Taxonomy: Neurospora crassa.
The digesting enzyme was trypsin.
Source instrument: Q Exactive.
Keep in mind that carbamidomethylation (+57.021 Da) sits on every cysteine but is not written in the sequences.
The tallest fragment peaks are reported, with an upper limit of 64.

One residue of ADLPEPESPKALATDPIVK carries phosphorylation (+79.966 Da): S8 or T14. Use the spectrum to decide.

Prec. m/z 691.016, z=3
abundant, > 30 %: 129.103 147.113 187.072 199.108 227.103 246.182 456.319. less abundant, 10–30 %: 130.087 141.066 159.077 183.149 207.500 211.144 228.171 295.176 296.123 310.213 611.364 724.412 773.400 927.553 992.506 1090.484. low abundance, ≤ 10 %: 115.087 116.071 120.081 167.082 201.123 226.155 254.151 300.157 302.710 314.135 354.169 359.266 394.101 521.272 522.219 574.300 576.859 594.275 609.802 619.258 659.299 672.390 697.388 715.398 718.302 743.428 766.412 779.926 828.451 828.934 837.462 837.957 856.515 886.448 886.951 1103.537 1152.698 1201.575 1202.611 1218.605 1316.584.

Checked against y7 at 743.428, y8 at 856.515 and y9 at 927.553: S8 fits, no fit for T14. Site = S8; peptide = ADLPEPES(+79.97)PKALATDPIVK.

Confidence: 99%
Ion assignments: 456.319: y4 | 246.182: y2 | 227.103: int(PE) | 199.108: int(PE-CO) | 129.103: y1-H2O | 187.072: b2 | 147.113: y1 | 211.144: int(LP) | 183.149: int(LP-CO) | 724.412: y14-H3PO4(2+) | 296.123: int(TDP-H2O) | 130.087: y1-NH3 | 773.400: y14(2+) | 310.213: int(PIV) | 927.553: y9 | 159.077: a2 | 611.364: y12-H3PO4(2+) | 228.171: y2-H2O | 743.428: y7 | 300.157: b3 | 837.957: y16-H3PO4(2+) isotope | 856.515: y8 | 226.155: int(PK) | 837.462: y16-H3PO4(2+) | 394.101: int(PES(+79.97)) | 1152.698: y11 | 672.390: y6 | 359.266: y3 | 886.951: y16(2+) isotope | 576.859: y11(2+) | 886.448: y16(2+) | 314.135: int(TDP)